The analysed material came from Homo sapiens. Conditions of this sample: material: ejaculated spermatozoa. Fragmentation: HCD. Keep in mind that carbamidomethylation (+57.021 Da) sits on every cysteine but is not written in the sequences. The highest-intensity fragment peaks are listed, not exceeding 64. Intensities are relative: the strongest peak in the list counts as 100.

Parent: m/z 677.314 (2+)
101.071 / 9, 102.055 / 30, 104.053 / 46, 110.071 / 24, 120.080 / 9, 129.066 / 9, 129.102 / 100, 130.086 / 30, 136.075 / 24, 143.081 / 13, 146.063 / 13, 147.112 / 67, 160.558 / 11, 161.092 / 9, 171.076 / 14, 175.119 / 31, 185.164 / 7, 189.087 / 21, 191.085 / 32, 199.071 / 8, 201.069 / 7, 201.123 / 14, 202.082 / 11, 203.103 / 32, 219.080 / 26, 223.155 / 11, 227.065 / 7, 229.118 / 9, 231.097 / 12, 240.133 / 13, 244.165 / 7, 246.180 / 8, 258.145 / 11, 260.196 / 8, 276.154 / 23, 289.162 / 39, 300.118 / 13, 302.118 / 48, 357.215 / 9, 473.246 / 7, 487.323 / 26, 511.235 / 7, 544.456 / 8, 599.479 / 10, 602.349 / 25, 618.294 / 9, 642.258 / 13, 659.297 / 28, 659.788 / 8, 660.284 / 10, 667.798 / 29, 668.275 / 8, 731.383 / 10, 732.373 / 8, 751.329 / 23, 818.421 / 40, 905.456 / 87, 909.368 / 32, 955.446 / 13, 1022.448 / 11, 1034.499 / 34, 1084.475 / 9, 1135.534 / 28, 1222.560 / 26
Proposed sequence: MSTESSEDLQVK (99%)
Bonds covered: 10 of 11
Source protein: Sperm-associated antigen 6 (SPAG6, O75602)
Position in protein: 388-399
Species: Homo sapiens
Observed mass: 1352.613 Da
Peaks accounted for: 129.102: y1-H2O; 905.456: y8; 147.112: y1; 302.118: b3-H2O; 104.053: imm M; 818.421: y7; 1034.499: y9; 203.103: internal TE-CO; 191.085: a2; 102.055: imm E; 130.086: y1-NH3; 1135.534: y10; 1222.560: y11; 219.080: b2; 487.323: y4; 602.349: y5; 189.087: internal ST; 201.123: internal DL-CO; 171.076: internal ST-H2O; 231.097: internal TE; 731.383: y6; 229.118: internal DL; 161.092: internal ST-CO; 101.071: imm Q; 357.215: y3-NH3; 246.180: y2; 201.069: b2-H2O